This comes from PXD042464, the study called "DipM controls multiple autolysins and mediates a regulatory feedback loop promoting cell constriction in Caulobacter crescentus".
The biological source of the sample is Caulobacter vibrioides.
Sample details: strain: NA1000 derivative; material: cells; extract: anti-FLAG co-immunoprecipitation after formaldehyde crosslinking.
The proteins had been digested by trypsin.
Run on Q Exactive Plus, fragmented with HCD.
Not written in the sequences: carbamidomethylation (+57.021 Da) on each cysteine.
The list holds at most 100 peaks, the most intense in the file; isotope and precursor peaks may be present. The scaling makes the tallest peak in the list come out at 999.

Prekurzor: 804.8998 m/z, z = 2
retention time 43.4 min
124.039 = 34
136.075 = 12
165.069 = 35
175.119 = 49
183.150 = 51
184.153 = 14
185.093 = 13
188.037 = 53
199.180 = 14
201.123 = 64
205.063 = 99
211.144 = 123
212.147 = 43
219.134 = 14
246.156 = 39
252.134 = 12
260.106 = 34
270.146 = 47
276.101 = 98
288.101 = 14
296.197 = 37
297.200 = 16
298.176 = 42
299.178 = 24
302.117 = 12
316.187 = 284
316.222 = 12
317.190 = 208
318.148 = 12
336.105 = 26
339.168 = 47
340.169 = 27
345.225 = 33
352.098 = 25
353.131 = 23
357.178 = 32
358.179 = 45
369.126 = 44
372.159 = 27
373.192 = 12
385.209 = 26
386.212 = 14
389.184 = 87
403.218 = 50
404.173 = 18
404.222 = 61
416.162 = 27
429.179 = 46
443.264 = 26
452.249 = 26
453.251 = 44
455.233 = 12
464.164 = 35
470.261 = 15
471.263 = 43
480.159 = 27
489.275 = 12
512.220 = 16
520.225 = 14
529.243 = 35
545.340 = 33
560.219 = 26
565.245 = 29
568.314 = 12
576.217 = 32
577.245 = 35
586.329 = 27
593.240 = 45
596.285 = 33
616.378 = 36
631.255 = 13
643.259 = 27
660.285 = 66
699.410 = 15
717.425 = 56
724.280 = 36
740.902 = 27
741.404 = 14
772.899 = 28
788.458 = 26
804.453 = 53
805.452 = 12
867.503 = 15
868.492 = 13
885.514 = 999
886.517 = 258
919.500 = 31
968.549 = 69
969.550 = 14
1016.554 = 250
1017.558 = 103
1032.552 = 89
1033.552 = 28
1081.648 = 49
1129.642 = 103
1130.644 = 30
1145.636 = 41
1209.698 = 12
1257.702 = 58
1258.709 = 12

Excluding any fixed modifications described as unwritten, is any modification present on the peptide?
Yes. What should be reported: oxidation on M2 and oxidation on M3.

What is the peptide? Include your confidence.
GM(ox)M(ox)QLMPATASLVAR (99%)

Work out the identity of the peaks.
[(175.119, "y1"), (201.123, "int(SL)"), (205.063, "b2"), (246.156, "y2"), (252.134, "int(PAT-H2O)"), (270.146, "int(PAT)"), (276.101, "int(M(ox)Q)"), (288.101, "b3-CH4SO"), (345.225, "y3"), (352.098, "b3"), (373.192, "int(QLM)"), (389.184, "int(M(ox)QL)"), (416.162, "b4-CH4SO"), (443.264, "y9²⁺"), (480.159, "b4"), (520.225, "int(M(ox)QLM)"), (529.243, "b5-CH4SO"), (545.340, "y5"), (565.245, "a5"), (576.217, "b5-NH3"), (593.240, "b5"), (616.378, "y6"), (660.285, "b6-CH4SO"), (699.410, "y7-H2O"), (717.425, "y7"), (724.280, "b6"), (772.899, "parent-CH4SO²⁺"), (788.458, "y8"), (867.503, "y9-H2O"), (868.492, "y9-NH3"), (885.514, "y9"), (886.517, "y9+i"), (1016.554, "y10"), (1017.558, "y10+i"), (1129.642, "y11"), (1130.644, "y11+i"), (1257.702, "y12"), (1258.709, "y12+i")]

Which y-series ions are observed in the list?
y1, y2, y3, y5, y6, y7, y8, y9, y10, y11 and y12.

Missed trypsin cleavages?
The peptide contains none.